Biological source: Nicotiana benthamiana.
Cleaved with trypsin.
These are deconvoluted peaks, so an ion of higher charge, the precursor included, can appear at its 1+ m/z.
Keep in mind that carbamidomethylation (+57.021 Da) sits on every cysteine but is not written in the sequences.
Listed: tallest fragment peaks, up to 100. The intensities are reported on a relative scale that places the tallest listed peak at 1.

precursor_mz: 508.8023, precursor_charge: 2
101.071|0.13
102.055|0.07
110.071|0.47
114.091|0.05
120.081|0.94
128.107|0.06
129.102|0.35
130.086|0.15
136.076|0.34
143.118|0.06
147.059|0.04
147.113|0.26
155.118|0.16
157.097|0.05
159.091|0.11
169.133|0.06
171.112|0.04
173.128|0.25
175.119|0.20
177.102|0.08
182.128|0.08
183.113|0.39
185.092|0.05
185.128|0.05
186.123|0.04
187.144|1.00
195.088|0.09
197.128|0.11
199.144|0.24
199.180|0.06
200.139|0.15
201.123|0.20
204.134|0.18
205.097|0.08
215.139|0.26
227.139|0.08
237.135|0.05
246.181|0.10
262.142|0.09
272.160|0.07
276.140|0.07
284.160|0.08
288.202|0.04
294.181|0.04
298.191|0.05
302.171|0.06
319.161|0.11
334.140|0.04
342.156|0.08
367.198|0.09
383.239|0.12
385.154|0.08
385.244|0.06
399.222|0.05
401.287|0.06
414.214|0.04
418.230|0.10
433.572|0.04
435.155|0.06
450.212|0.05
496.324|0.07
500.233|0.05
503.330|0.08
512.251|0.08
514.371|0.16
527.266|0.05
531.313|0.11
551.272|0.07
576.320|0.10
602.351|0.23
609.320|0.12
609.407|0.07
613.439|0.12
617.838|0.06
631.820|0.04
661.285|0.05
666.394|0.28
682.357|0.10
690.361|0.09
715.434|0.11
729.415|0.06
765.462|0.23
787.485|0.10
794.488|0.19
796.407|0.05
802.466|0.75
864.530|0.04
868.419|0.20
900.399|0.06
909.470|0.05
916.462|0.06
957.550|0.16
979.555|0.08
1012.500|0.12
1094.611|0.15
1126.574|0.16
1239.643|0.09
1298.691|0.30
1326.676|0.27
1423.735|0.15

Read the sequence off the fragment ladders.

Given a precursor m/z of 508.8023 and a charge of 2+, the neutral mass equals 1015.590 Da.

y series, reading in from the C-terminus, initial value water plus a proton (19.018):
y1 147.113: +128.095 = K
y2 204.134: +57.021 = G
y3 319.161: +115.027 = D
y4 418.230: +99.069 = V
y5 531.313: +113.083 = L/I
y6 602.351: +71.038 = A
y7 715.434: +113.083 = L/I
y8 802.466: +87.032 = S
Last y ion to whole peptide (MH+): 214.13 = a gap that could be L/I + T

b series, N-terminal residue first, counted from a proton (1.007):
b2 215.139: +214.132 = a gap that could be L/I + T
b3 302.171: +87.032 = S

Putting the steps together: {214.132}SLALVDGK. This is not a full sequence. Any L could be I.

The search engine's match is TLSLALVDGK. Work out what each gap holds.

The gap of 214.132 is TL, calculated 214.132.
Calculated mass 1015.591 Da; observed 1015.590 Da.

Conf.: 99%
Peak identities: 129.102 y1-H2O; 130.086 y1-NH3; 147.113 y1; 186.123 y2-H2O; 187.144 a2; 197.128 b2-H2O; 204.134 y2; 215.139 b2; 272.160 internal-SLA; 284.160 b3-H2O; 302.171 b3; 319.161 y3; 385.244 internal-LSLA; 399.222 internal-ALVD; 418.230 y4; 531.313 y5; 602.351 y6; 715.434 y7; 802.466 y8